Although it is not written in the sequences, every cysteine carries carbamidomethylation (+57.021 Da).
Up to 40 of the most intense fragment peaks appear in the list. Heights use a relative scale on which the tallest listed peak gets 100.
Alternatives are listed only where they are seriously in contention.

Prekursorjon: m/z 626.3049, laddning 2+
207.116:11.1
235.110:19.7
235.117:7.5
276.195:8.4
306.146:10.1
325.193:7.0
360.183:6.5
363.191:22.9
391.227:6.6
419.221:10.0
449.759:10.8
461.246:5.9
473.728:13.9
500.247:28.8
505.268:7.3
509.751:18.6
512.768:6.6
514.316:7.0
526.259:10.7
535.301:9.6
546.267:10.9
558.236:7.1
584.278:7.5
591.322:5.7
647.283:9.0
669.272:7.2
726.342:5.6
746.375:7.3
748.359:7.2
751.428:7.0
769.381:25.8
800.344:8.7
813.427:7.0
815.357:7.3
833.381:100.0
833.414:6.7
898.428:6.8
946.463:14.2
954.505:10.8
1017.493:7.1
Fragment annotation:
* 363.19 = y3 +SEK
* 500.25 = y4 +H
* 647.28 = y5 +M(ox)
* 833.38 = y7 +SV
* 946.46 = y8 +L
* 473.73 = y8 2+
* 1017.49 = y9 +A
* 235.11 = b2 +YA
* 306.15 = b3 +A
* 419.22 = b4 +L
* 769.38 = y7-CH4SO
* 815.36 = y7-H2O
* 207.12 = a2
Proposed sequence: YAALSVM(ox)HSEK 0.99
Molecular formula: C54H86N14O18S | Monoisotopic mass: 1250.5965 Da | Mass error: -1.0 ppm | Backbone bonds with an ion: 6 of 10 | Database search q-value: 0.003 | Specificity: one end was not made by the enzyme | Order taken from the database: Y1-A2, S5-V6, S9-K11

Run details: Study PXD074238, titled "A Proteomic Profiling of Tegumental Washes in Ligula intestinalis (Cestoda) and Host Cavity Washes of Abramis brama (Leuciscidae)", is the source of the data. Sample details: extract: PBS wash with protease inhibitors. Peptides were generated by digestion with trypsin. Spectrometer: timsTOF Pro.